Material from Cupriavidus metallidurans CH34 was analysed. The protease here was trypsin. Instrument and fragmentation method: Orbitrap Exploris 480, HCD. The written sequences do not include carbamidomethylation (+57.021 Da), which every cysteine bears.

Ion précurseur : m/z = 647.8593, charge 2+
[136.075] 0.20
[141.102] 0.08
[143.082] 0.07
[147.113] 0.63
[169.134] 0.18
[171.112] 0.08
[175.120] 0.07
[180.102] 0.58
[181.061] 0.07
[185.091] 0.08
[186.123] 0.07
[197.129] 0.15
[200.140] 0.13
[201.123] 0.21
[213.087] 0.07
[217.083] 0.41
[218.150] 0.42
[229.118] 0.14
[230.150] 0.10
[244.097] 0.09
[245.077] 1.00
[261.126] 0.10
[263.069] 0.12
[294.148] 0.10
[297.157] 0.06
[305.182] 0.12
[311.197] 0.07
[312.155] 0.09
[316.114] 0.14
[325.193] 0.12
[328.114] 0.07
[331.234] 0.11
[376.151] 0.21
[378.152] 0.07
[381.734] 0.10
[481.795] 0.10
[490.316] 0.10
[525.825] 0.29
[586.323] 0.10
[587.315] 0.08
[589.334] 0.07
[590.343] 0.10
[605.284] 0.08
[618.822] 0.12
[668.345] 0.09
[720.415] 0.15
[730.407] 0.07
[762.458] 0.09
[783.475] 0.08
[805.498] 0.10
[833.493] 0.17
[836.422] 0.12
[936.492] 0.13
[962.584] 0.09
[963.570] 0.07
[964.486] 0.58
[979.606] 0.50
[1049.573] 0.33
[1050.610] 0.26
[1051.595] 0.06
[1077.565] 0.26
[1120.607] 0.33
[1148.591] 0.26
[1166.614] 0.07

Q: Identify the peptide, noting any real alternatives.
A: DEAPVRPAQLAK
Reliability: 99%

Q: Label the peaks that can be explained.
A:
y1	147.113
internal PV-28	169.134
internal PV	197.129
y2-18	200.140
y2-17	201.123
a2	217.083
y2	218.150
b2	245.077
internal PAQ	297.157
b3	316.114
y3	331.234
y9-17^2+	481.795
y10^2+	525.825
y11^2+	590.343
b6	668.345
y7	783.475
b8	836.422
a9	936.492
y9-17	962.584
b9	964.486
y9	979.606
a10	1049.573
b10	1077.565
a11	1120.607
b11	1148.591